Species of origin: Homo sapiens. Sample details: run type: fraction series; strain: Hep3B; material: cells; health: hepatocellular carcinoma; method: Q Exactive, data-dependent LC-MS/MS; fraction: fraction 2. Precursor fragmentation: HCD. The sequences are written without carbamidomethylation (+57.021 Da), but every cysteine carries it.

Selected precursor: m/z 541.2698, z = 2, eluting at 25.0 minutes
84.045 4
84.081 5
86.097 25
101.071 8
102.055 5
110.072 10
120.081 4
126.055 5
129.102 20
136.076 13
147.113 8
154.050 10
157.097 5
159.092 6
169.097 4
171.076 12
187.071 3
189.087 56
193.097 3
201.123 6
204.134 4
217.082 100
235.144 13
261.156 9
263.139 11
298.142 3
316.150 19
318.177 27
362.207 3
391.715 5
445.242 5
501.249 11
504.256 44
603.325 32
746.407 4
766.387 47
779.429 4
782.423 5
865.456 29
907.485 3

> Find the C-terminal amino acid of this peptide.
Lysine (K)

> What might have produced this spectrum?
{"SEVYVWGGGK": "almost certain"}

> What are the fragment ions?
84.045 imm E-H2O
84.081 imm K-NH3
102.055 imm E
129.102 y1-H2O
136.076 imm Y
147.113 y1
159.092 imm W
189.087 a2
204.134 y2
217.082 b2
235.144 int. VY-CO
261.156 y3
263.139 int. VY
298.142 b3-H2O
316.150 b3
318.177 y4
362.207 int. VYV
504.256 y5
603.325 y6
766.387 y7
865.456 y8

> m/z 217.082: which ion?
That peak, m/z 217.082, is b2: the first 2 residues (SE), charge 1+.